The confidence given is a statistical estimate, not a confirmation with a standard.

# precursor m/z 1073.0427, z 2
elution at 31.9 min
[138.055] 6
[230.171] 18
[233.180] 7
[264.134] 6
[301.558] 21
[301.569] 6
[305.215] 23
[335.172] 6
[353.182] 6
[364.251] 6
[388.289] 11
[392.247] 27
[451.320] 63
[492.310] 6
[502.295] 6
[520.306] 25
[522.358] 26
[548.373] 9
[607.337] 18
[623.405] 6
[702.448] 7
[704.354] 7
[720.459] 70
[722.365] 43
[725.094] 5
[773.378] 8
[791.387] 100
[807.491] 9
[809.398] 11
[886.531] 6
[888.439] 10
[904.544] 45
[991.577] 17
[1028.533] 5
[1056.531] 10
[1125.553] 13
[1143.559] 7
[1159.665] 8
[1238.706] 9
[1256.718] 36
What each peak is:
| m/z | ion |
|---|---|
| 451.320 | y1 |
| 522.358 | y2 |
| 623.405 | y3 |
| 720.459 | y4 |
| 807.491 | y5 |
| 904.544 | y6 |
| 991.577 | y7 |
| 1159.665 | y9 |
| 1256.718 | y10 |
| 392.247 | b1 |
| 520.306 | b2 |
| 607.337 | b3 |
| 722.365 | b4 |
| 702.448 | y4-H2O |
| 886.531 | y6-H2O |
| 1238.706 | y10-H2O |
| 502.295 | b2-H2O |
| 704.354 | b4-H2O |
| 791.387 | b5-H3PO4 |
| 888.439 | b6-H3PO4 |
| 1056.531 | b8-H3PO4 |
| 1143.559 | b9-H3PO4 |
| 364.251 | a1 |
| 492.310 | a2 |
| 353.182 | internal PPAS |
| 305.215 | tag ion |
Likeliest peptide: [TMTpro]-SQSDS[Phospho]PPASPSPTAK[TMTpro]
Certainty: firm
Could also be: nothing close
Modified residues: a TMTpro tag on the N-terminus, phosphorylation on S5 and a TMTpro tag on K15 | Chemical formula: C76[13C]14H148N19[15N]4O34P | Calculated mass: 2144.0648 Da | Error: +2.8 ppm | Cleavages seen: 13 of 14 | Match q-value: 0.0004 | Source protein: Protein phosphatase 1, regulatory subunit 12B (Ppp1r12b, A0A571BGD8) | Protein's organism: Mus musculus | Neutral mass: 2144.071 Da

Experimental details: Sample source (organism): Mus musculus. Recorded for this sample: material: brain. Enzymatic digestion was performed using trypsin. Spectra were acquired by HCD fragmentation; the instrument was Q Exactive HF.